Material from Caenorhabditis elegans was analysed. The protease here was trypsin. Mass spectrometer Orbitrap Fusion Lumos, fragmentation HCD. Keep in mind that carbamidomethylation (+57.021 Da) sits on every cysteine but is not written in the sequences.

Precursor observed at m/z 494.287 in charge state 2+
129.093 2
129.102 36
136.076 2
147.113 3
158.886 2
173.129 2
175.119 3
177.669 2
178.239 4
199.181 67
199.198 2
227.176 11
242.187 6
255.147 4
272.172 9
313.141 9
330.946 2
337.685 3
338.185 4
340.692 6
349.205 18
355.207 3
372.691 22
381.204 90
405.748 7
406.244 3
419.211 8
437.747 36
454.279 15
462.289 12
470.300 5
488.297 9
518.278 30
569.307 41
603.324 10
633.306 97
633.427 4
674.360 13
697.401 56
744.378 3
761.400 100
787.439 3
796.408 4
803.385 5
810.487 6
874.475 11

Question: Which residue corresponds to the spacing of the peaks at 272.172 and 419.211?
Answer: Here the gap is 147.039, a match for methionine (M) with oxidation with its residue mass of 147.035.

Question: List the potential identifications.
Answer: LLKDVM(+15.99)PR 0.99

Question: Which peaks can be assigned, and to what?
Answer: {"175.119": "y1", "199.181": "a2", "227.176": "b2", "242.187": "int. LK", "255.147": "y2-17", "272.172": "y2", "349.205": "y6-64^2+", "372.691": "y6-17^2+", "381.204": "y6^2+", "405.748": "y7-64^2+", "419.211": "y3", "437.747": "y7^2+", "454.279": "y4-64", "462.289": "precursor-64^2+", "470.300": "b4", "518.278": "y4", "569.307": "y5-64", "633.306": "y5", "697.401": "y6-64", "744.378": "y6-17", "761.400": "y6", "810.487": "y7-64"}